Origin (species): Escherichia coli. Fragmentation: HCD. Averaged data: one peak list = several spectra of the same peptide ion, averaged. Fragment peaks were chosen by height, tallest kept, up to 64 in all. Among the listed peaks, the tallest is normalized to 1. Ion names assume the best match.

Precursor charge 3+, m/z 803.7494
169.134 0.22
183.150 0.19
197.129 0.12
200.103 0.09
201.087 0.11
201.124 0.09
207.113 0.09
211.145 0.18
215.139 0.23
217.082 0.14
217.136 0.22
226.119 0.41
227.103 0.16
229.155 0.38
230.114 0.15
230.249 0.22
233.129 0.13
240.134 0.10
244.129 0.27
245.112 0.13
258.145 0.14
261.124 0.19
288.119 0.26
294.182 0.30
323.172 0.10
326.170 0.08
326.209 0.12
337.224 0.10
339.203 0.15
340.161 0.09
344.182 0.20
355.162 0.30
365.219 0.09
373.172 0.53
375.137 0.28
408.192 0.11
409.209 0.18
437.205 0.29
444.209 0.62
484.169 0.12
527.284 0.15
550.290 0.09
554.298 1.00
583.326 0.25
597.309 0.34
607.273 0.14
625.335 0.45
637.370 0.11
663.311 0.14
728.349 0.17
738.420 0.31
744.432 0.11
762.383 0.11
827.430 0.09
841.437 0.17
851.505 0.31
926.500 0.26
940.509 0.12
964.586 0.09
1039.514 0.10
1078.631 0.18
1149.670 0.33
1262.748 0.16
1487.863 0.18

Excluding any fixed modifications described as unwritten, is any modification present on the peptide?
Yes, it carries carboxylation on D3.

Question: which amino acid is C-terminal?
K (lysine).

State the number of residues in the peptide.
21 amino acid residues.

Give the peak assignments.
y2 +FK (294.182), y4 +PY (554.298), y5 +A (625.335), y6 +L (738.420), y7 +L (851.505), y8 +L (964.586), y9 +N (1078.631), y10 +A (1149.670), y11 +I (1262.748), y13 +PQ (1487.863), y13²⁺ (744.432), b2 +IT (215.139), b2-H2O (197.129), internal-PQI (339.203), internal-NPQ (340.161), internal-PYF (408.192), internal-PQIANL (637.370)

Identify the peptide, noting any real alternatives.
ITD[Carboxy]AYAENPQIANLLLAPYFK [confident, 99%]

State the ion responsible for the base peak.
The ion observed at m/z 554.298 is y4. It represents the last 4 residues (PYFK), charge 1+.

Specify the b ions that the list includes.
b2.